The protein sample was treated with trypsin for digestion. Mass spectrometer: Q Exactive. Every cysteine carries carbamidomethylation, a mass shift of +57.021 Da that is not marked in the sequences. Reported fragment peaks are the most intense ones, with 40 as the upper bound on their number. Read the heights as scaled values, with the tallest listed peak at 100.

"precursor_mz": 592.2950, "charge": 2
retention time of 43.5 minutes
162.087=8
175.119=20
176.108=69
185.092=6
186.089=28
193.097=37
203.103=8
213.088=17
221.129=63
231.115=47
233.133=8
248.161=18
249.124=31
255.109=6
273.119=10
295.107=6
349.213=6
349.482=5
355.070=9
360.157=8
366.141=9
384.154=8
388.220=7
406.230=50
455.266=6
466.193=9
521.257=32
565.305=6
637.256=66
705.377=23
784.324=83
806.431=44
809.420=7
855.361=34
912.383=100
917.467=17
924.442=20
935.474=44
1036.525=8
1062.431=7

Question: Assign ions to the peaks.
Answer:
m/z 185.092: internal TT-18
m/z 203.103: internal TT
m/z 221.129: a2
m/z 231.115: b2-18
m/z 248.161: y2
m/z 249.124: b2
m/z 349.213: y3
m/z 360.157: b3-18
m/z 388.220: y4-18
m/z 406.230: y4
m/z 521.257: y5
m/z 705.377: y7
m/z 806.431: y8
m/z 917.467: y9-18
m/z 935.474: y9
m/z 1036.525: y10

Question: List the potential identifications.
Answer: FTETLADGTTK
ID confidence: confident

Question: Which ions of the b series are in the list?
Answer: b2.

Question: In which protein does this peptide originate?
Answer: NADH-cytochrome b5 reductase (THAPSDRAFT_33937, B8BZU1, Thalassiosira pseudonana), residues 86 to 96.

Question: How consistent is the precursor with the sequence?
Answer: -1.2 ppm, based on a calculated m/z of 592.2957.